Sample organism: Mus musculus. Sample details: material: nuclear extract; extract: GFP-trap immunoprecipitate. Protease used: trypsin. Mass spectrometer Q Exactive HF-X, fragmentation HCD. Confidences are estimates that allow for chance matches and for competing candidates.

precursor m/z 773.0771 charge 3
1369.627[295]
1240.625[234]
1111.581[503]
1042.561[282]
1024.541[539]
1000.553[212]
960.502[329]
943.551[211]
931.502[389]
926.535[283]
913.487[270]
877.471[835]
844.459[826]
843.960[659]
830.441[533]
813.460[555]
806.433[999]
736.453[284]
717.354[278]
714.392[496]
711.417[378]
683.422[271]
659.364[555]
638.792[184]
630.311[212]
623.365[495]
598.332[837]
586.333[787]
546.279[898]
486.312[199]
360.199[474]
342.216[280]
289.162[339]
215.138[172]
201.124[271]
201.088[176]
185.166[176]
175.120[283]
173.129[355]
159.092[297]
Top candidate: TVFRPPFDMYDVLIHLTPR
Match confidence: strong
Alternative assignments: none in contention
Calculated monoisotopic mass: 2316.2089 Da
Matched intensity: 20%
Backbone bonds with an ion: 8 of 18
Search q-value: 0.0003
From protein: Nucleolar protein 6 (Nol6, Q8R5K4)
Measured neutral mass: 2316.209 Da
Peak identities: y1 at 175.120, y4 at 486.312, y5 at 623.365, y6 at 736.453, b2 at 201.124, b8 at 960.502, b9++ at 546.279, b11 at 1369.627, a2 at 173.129